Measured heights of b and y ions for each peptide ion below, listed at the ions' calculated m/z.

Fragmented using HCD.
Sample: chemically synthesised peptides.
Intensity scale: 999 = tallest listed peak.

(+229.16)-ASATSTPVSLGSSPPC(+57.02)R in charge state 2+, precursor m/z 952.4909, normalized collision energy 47
175.119 779 y1
301.207 869 b1
335.150 60 y2
388.239 999 b2
432.202 150 y3
459.276 689 b3
529.255 669 y4
530.266 110 y10 2+
560.324 470 b4
616.287 60 y5
647.356 360 b5
703.319 20 y6
748.404 310 b6
760.341 90 y7
845.457 100 b7
873.425 40 y8
944.525 60 b8
960.457 60 y9
1156.578 70 y11

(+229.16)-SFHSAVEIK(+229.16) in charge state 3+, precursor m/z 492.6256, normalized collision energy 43
301.168 559 b3 2+
317.202 300 b1
344.684 470 b4 2+
376.276 659 y1
380.203 110 b5 2+
464.271 999 b2
489.360 330 y2
601.330 120 b3
618.402 280 y3
688.362 70 b4
717.471 80 y4
759.399 30 b5
788.508 50 y5

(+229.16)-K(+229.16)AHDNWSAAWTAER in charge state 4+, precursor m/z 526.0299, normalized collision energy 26
175.119 70 y1
238.627 50 y4 2+
304.162 50 y2
304.189 10 b4 3+
331.666 170 y5 2+
342.203 220 b5 3+
367.185 30 y6 2+
375.199 320 y3
398.266 40 b3 2+
402.704 10 y7 2+
404.229 360 b6 3+
433.240 390 b7 3+
455.779 200 b4 2+
456.919 240 b8 3+
476.246 949 y4
480.598 140 b9 3+
512.801 649 b5 2+
542.624 60 b10 3+
605.840 290 b6 2+
649.356 360 b7 2+
662.326 919 y5
684.875 749 b8 2+
720.393 999 b9 2+
733.363 599 y6
804.400 500 y7
813.433 50 b10 2+
891.432 270 y8
1077.511 20 y9

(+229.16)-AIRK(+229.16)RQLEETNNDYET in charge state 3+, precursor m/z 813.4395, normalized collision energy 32
120.066 178 y1
249.108 71 y2
542.379 36 b5 2+
727.472 143 b8 2+
791.993 143 b9 2+
899.539 71 b11 2+
956.560 143 b12 2+
1014.074 999 b13 2+
1095.605 214 b14 2+
1160.126 143 b15 2+

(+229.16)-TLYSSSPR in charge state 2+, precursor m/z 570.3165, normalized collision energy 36
175.119 543 y1
272.172 421 y2
331.218 631 b1
359.204 105 y3
444.302 596 b2
446.236 105 y4
533.268 298 y5
607.365 508 b3
694.397 508 b4
696.331 614 y6
781.429 701 b5
809.415 719 y7
868.461 999 b6